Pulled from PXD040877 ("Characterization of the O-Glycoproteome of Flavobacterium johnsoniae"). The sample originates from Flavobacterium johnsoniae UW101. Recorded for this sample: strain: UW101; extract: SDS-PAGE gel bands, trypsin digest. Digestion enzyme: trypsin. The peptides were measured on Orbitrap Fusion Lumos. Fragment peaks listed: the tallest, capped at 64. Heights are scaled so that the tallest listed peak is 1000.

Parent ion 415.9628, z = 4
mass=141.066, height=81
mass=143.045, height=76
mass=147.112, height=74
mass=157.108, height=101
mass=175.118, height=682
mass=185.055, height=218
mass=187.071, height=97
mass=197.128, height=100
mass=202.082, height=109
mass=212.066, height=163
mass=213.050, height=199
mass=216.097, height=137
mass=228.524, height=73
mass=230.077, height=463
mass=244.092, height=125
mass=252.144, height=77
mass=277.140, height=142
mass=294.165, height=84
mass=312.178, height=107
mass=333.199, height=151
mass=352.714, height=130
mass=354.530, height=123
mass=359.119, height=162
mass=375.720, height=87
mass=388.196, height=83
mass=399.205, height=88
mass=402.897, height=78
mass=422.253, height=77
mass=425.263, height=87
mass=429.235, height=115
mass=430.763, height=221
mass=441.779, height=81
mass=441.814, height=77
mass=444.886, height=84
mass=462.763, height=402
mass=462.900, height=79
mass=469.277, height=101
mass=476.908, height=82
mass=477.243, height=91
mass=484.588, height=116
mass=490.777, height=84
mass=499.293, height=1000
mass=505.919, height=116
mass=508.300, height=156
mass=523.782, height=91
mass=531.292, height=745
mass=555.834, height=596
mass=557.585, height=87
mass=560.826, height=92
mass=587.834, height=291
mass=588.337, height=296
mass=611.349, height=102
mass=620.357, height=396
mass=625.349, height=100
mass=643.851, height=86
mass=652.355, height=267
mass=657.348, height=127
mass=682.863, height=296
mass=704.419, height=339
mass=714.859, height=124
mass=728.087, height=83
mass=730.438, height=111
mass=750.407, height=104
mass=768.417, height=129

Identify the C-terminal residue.
R, arginine.

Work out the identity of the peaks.
175.118 = y1+; 312.178 = y2+; 425.263 = y3+; 768.417 = y6+; 462.763 = y7++; 531.292 = y8++; 354.530 = y8+++; 587.834 = y9++; 652.355 = y10++; 244.092 = b3+; 157.108 = y1-H2O+; 294.165 = y2-H2O+; 508.300 = y4-CH4SO+; 704.419 = y6-CH4SO+; 430.763 = y7-CH4SO++; 499.293 = y8-CH4SO++; 555.834 = y9-CH4SO++; 620.357 = y10-CH4SO++; 216.097 = a3+; 359.119 = int(DNE); 588.337 = y9++ isotope

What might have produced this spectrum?
GADNELHRPVM(+15.99)IHR, 99%

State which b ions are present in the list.
b3.

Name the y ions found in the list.
y1, y2, y3, y6, y7, y8, y9 and y10.